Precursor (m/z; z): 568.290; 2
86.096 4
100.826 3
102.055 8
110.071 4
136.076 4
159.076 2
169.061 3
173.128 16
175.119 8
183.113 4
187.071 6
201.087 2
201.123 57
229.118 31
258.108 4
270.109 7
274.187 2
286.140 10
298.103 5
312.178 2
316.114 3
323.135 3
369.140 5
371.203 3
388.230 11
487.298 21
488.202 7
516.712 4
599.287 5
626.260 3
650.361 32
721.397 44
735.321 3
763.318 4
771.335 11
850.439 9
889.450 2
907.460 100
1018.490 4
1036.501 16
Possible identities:
1) VEGEAYVNVR, 99%
PTMs: none | Elemental formula: C49H78N14O17 | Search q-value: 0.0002 | Stretches of unproven order: none
Ions assigned:
* 102.055 = imm. E
* 136.076 = imm. Y
* 159.076 = EG-CO internal
* 169.061 = EG-H2O internal
* 175.119 = y_1
* 187.071 = EG internal
* 201.087 = EA internal
* 201.123 = a_2
* 229.118 = b_2
* 258.108 = GEA internal
* 274.187 = y_2
* 286.140 = b_3
* 298.103 = EGE-H2O internal
* 316.114 = EGE internal
* 371.203 = y_3-NH3
* 388.230 = y_3
* 487.298 = y_4
* 650.361 = y_5
* 721.397 = y_6
* 850.439 = y_7
* 889.450 = y_8-H2O
* 907.460 = y_8
* 1018.490 = y_9-H2O
* 1036.501 = y_9

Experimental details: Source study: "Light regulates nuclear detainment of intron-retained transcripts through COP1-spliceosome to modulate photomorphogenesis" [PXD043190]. The biological material was derived from Arabidopsis thaliana. Recorded for this sample: genotype: DCS3 overexpression (HA tag); treatment: immunoprecipitation bait DCS3 (HA tag). Peptides were produced with trypsin as the protease. The instrument was Orbitrap Fusion, and the fragmentation method was HCD.